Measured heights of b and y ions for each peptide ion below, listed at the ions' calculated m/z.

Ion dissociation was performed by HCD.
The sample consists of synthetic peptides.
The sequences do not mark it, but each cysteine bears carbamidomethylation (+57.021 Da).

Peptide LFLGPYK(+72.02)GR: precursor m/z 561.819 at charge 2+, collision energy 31
175.119, 26 y(1)
232.140, 7 y(2)
261.160, 62 b(2)
346.690, 32 y(5)++
374.244, 2 b(3)
375.201, 10 y(6)++
431.265, 2 b(4)
431.743, 2 y(7)++
432.257, 10 y(3)
446.252, 7 b(7)++
505.277, 1 y(8)++
528.318, 1 b(5)
595.320, 6 y(4)
691.381, 1 b(6)
692.373, 46 y(5)
749.394, 100 y(6)
862.478, 73 y(7)
948.519, 1 b(8)
1009.547, 9 y(8)

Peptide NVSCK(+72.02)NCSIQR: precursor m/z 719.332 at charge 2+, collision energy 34
175.119, 100 y(1)
214.119, 25 b(2)
303.178, 13 y(2)
503.294, 21 y(4)
775.340, 15 b(6)

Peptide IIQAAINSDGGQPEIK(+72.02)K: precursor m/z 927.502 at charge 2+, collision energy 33
147.113, 10 y(1)
227.175, 29 b(2)
347.229, 50 y(2)
355.234, 39 b(3)
426.271, 23 b(4)
460.313, 23 y(3)
497.308, 25 b(5)
686.408, 100 y(5)
928.510, 25 y(8)
1043.537, 8 y(9)
1130.569, 27 y(10)
1244.612, 41 y(11)
1357.696, 26 y(12)
1428.733, 22 y(13)
1499.770, 10 y(14)